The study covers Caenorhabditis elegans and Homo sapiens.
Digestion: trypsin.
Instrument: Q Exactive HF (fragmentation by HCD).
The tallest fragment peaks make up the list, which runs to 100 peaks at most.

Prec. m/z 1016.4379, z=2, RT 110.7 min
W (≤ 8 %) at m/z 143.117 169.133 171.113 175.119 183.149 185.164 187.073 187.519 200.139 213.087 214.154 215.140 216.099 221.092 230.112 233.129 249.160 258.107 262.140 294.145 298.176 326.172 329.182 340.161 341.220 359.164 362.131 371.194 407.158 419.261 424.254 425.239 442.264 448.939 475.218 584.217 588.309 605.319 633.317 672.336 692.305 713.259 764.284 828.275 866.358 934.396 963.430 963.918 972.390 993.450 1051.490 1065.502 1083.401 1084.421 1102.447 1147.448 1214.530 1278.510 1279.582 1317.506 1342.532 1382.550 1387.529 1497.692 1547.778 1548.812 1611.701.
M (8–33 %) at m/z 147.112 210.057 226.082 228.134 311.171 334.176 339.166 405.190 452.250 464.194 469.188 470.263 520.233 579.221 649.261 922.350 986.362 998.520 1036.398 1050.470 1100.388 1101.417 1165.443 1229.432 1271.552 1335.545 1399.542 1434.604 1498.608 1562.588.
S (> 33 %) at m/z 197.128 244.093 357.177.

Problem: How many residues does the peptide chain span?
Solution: Residue count: 17.

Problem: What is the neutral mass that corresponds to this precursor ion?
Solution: Subtract 1.00728 from the m/z and multiply the result by 2: 2030.861 Da.

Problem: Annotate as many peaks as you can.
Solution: y1 +R 175.119 | y3 +M(+15.99)M(+15.99) 469.188 | y4 +D 584.217 | y5 +E 713.259 | y6 +D 828.275 | y8 +GT 986.362 | y9 +N 1100.388 | y10 +E 1229.432 | y11 +L 1342.532 | y12 +G 1399.542 | y13 +Y 1562.588 | b2 +EN 244.093 | b3 +I 357.177 | b4 +L 470.263 | b5 +Y 633.317 | y3-CH4SO 405.190 | y5-CH4SO 649.261 | y6-CH4SO 764.284 | y8-CH4SO 922.350 | y9-CH4SO 1036.398 | y10-CH4SO 1165.443 | y12-CH4SO 1335.545 | y13-CH4SO 1498.608 | y14-CH4SO 1611.701 | b2-H2O 226.082 | b3-H2O 339.166 | b4-H2O 452.250 | b6-H2O 672.336 | a2 216.099 | a3 329.182 | a4 442.264 | internal-LYG 334.176 | internal-NIL 341.220

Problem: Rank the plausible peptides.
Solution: ENILYGLENGTDEDM(+15.99)M(+15.99)R - almost certain, 99%